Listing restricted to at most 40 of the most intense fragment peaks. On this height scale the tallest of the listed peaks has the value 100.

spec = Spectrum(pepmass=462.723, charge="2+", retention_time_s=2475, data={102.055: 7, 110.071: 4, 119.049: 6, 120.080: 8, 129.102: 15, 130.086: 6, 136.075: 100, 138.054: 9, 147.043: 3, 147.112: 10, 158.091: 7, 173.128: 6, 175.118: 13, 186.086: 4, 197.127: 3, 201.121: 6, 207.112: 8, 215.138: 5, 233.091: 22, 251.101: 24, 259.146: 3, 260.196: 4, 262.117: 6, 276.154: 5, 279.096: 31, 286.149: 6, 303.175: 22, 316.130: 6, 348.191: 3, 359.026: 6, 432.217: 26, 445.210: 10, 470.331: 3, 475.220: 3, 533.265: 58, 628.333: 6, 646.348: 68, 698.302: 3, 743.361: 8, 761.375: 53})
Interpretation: YDLTEGAR
Conf.: secure, 99%
Modified residues: none
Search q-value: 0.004
From protein: Cold-shock protein (GXM18_07700, A0ABX6J5K1)
Location: 49-56
Taxon: Blautia producta
Termini: one end was not made by the enzyme
Fragment matches: 102.055: E immonium | 136.075: Y immonium | 158.091: y1-NH3 | 175.118: y1 | 197.127: int. LT-H2O | 215.138: int. LT | 251.101: a2 | 279.096: b2 | 286.149: y3-NH3 | 303.175: y3 | 432.217: y4 | 475.220: b4-H2O | 533.265: y5 | 628.333: y6-H2O | 646.348: y6 | 743.361: y7-H2O | 761.375: y7

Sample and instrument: The analysed material came from Blautia producta ATCC 27340 = DSM 2950. Recorded for this sample: strain: DSM 2950; genome: CP039126; material: cells; time: exponential phase; medium: YCFA; extract: low-molecular-weight fraction, basic depletion (ACN/TEAB). The proteins were cleaved with trypsin. Spectra were acquired by HCD fragmentation.